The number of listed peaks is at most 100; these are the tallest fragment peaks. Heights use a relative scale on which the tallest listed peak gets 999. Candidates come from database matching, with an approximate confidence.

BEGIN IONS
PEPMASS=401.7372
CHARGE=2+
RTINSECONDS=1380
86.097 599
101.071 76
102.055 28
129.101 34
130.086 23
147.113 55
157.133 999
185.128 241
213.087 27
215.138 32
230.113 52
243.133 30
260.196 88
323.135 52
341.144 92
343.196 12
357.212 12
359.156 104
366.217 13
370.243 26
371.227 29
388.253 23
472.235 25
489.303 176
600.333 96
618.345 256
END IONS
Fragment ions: a_2 at 157.13; imm. L/I at 86.10; y_5 at 618.35; b_2 at 185.13; y_4 at 489.30; internal ETQ at 359.16; y_5-18 at 600.33; internal ETQ-18 at 341.14; y_2 at 260.20; imm. Q at 101.07; y_1 at 147.11; internal TQ at 230.11; y_1-18 at 129.10; internal LE-28 at 215.14; internal LE at 243.13; y_3-17 at 371.23; imm. E at 102.06; y_3-18 at 370.24; y_3 at 388.25; y_1-17 at 130.09; y_6^2+ at 366.22; y_6-18^2+ at 357.21; internal TQI at 343.20
Possible peptides:
1. ALETQIK | 0.99
Mods: none
Molecular formula: C35H63N9O12
Calculated mass: 801.4596 Da
Matched intensity: 97%
Cleavages seen: 6 of 6
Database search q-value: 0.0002
Neutral mass: 801.460 Da

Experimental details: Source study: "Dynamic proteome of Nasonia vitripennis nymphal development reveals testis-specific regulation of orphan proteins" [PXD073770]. This one is from Nasonia vitripennis. Proteins were subjected to digestion with trypsin. Instrument = Q Exactive HF.